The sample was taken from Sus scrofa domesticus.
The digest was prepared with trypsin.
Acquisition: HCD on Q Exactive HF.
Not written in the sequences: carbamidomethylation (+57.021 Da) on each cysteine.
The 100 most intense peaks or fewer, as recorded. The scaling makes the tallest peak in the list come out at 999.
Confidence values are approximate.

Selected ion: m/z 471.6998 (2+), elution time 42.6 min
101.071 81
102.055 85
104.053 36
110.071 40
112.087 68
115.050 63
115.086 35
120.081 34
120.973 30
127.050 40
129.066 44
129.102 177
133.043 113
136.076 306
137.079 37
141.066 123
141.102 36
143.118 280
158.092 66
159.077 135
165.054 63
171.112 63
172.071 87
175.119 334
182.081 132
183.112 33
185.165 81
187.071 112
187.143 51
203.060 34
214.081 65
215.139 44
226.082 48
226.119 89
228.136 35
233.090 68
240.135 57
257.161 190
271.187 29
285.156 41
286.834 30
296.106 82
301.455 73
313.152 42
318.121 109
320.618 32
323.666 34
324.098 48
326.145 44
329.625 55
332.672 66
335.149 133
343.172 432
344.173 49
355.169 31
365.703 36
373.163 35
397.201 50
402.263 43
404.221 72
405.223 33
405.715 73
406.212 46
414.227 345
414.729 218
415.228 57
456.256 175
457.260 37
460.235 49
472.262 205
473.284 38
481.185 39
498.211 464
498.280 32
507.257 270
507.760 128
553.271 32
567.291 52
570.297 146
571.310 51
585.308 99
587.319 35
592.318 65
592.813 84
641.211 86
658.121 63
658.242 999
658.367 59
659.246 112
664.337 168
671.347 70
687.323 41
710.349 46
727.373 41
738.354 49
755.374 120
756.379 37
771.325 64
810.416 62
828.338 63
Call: GGGLCYCR - firm
Modified residues: only the fixed ones | Calculated monoisotopic mass: 941.3848 Da | Precursor error: +0.3 ppm | Explained intensity: 35% | Bonds covered: 6 of 7 | Stretches of unproven order: none
Peak identities:
- 175.119: y1
- 335.149: y2
- 498.211: y3
- 658.242: y4
- 329.625: y4²⁺
- 771.325: y5
- 115.050: b2
- 172.071: b3
- 285.156: b4
- 158.092: y1-NH3
- 318.121: y2-NH3
- 481.185: y3-NH3
- 641.211: y4-NH3
- 257.161: a4
- 228.136: int(GGL)
- 112.087: imm. R-NH3
- 133.043: imm. C(cam)
- 136.076: imm. Y
- 137.079: imm. Y iso1
- 659.246: y4 iso1
Likely also present: RADLNQGIGEPQSPSRR/4 at m/z 471.00, with b3 343.172, b4 456.256, b5 570.297, b7 755.374